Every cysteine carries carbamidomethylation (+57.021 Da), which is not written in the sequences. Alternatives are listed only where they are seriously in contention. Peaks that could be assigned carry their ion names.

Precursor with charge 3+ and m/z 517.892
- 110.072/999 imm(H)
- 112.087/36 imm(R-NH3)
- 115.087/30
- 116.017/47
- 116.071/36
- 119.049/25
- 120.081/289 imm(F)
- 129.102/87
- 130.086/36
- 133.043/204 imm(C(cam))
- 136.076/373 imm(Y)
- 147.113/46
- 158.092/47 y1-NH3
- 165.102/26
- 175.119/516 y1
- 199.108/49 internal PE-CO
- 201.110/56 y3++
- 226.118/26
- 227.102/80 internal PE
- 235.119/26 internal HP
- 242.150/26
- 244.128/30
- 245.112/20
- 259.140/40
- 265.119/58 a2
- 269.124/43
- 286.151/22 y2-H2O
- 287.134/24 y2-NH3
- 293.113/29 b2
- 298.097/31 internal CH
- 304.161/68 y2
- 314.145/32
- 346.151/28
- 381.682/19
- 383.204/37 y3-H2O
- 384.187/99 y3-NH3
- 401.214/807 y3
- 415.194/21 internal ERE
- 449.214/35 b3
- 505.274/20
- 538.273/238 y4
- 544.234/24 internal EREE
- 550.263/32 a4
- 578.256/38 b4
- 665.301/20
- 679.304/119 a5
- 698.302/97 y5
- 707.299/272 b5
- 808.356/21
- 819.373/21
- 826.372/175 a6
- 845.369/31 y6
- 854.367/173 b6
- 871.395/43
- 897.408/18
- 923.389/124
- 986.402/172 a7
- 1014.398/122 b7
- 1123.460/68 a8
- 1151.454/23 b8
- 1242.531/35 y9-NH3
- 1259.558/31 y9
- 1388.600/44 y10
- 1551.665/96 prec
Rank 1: YEREEFCHPER
Confidence in the match: 99%
Modified residues: only the fixed ones
Formula: C66H94N20O22S
Theoretical neutral mass: 1550.6572 Da
Intensity explained: 87%
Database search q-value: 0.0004
Precursor neutral mass: 1550.654 Da

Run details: Species in the dataset: Spodoptera frugiperda and Trichoplusia ni. Recorded for this sample: strain: Sf21; material: cells; extract: tryptic peptides, high pH reversed-phase prefractionated; method: MaxQuant Andromeda peak list, HCD FTMS. Digestion was done with trypsin. These are deconvoluted peaks, so an ion of higher charge, the precursor included, can appear at its 1+ m/z.